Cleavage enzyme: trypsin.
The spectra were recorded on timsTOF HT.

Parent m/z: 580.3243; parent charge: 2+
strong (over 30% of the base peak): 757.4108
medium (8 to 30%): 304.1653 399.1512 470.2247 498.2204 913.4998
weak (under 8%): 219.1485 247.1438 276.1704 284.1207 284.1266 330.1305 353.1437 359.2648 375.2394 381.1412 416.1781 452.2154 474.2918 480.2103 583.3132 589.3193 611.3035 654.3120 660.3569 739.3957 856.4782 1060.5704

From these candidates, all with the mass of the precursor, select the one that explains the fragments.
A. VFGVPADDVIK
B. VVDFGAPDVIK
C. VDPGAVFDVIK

Which one? A, VFGVPADDVIK. How many b and y ions does each candidate match? 10 for A, 3 for B and 3 for C.

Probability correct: 0.99
Matched peaks:
  757.4108 y7
  913.4998 y9
  498.2204 internal PADDV
  399.1512 internal PADD
  304.1653 b3
  611.3035 internal PADDVI
  660.3569 y6
  1060.5704 y10
  474.2918 y4
  856.4782 y8
  247.1438 b2
  589.3193 y5
  219.1485 a2
  739.3957 y7-H2O
  284.1266 internal PAD
  330.1305 internal DDV
  359.2648 y3
  276.1704 a3